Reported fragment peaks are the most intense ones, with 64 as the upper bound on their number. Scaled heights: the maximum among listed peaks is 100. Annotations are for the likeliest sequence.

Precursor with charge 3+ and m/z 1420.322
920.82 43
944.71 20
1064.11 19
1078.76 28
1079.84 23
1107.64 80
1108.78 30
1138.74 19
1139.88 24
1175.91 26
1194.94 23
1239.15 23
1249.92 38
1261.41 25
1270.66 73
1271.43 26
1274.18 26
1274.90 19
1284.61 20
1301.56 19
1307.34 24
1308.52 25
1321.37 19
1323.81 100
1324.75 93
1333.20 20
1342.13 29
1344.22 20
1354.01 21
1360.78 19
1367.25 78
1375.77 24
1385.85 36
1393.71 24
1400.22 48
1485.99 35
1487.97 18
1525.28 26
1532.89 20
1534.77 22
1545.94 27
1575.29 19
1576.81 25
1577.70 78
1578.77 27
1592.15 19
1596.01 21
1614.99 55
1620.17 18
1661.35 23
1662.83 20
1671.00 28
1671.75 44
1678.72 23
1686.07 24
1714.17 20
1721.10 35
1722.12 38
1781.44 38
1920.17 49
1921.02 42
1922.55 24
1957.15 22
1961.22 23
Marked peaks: 920.82 = y9, 1078.76 = y11, 1079.84 = y11 iso1, 1107.64 = b9, 1108.78 = b9 iso1, 1485.99 = y14, 1614.99 = y15, 1620.17 = b30++, 1714.17 = y16, 1957.15 = y19
Leading candidate: DGLHYNPYFPGGAIAMPQILM[+15.9949]DGAVEYEDGTPATASQM[+15.9949]AK 55%; alternatively DGLHYNPYFPGGAIAM[+15.9949]PQILMDGAVEYEDGTPATASQM[+15.9949]AK 35%
Positional isomers that this scan does not fully resolve.
Precursor neutral mass: 4257.944 Da

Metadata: Sample organism: Selaginella moellendorffii. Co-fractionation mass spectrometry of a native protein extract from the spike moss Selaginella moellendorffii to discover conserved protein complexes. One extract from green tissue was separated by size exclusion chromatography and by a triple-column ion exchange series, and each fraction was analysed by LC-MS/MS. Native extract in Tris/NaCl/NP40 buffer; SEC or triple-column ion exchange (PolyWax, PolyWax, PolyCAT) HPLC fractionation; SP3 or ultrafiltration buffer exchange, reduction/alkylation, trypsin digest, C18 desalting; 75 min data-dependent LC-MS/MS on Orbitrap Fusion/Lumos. Experimental condition: run type: fraction series; material: green tissue; extract: native protein extract, size exclusion chromatography; fraction: SEC fraction 05. Proteins were digested with trypsin. The peptides were measured on Orbitrap Fusion Lumos. Fragment masses are of low resolution, good to about 0.5 m/z.